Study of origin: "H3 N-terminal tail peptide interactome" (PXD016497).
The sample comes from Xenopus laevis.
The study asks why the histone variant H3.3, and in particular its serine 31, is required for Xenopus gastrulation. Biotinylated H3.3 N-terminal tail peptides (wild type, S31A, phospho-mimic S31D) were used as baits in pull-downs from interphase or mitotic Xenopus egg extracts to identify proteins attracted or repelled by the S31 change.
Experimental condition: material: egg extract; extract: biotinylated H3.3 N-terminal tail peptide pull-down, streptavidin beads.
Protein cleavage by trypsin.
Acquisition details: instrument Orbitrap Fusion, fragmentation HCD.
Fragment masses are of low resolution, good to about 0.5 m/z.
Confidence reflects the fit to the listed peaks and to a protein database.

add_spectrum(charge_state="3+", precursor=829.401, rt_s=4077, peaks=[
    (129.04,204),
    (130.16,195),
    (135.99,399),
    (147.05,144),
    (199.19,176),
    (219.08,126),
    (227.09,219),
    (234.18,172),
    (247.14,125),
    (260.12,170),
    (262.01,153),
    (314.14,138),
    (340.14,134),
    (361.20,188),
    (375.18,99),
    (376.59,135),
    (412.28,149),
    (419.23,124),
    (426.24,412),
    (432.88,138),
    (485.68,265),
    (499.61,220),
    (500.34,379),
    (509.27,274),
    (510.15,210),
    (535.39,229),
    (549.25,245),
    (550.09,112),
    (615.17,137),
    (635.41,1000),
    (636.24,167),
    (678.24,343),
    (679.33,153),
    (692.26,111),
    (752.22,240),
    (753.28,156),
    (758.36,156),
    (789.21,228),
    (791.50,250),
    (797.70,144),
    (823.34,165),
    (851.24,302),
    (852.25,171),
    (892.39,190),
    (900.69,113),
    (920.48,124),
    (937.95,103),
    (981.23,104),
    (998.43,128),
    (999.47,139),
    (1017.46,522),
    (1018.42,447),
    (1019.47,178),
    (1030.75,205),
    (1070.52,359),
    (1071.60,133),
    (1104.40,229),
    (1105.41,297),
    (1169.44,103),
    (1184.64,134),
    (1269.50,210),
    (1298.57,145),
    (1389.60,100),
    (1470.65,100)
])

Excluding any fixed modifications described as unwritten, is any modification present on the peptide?
No, there is none to report.

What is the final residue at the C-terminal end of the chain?
K, that is, lysine.

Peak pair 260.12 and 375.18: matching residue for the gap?
The gap is 115.06, which matches aspartate (D), residue mass 115.03.

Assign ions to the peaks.
ion	m/z
y1	147.05
y2	260.12
y3	375.18
y6	678.24
y8	920.48
y9	1017.46
y9++	509.27
y10	1104.40
y13	1389.60
b5	615.17
b6	752.22
b6++	376.59
b7	851.24
b7++	426.24
b8	998.43
b8++	499.61
b9++	549.25
b11	1269.50
b11++	635.41
b12++	692.26
y1-H2O	129.04
y14-H2O	1470.65
y9-H2O or b18++	999.47
b20-NH3++ or b20-H2O++	1105.41
y6 isotope	679.33
b7 isotope	852.25

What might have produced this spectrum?
- SQDHFHVFVGDLSPEISTDDIK	0.99

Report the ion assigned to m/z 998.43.
The signal at m/z 998.43 corresponds to b8, namely the first 8 residues (SQDHFHVF), charge 1+.

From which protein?
RRM domain-containing protein (XELAEV_18020360mg, A0A974HQY0), residues 151 to 172 (not unique: other genes encoding it, 2).

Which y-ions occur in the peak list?
y1, y2, y3, y6, y8, y9, y10 and y13.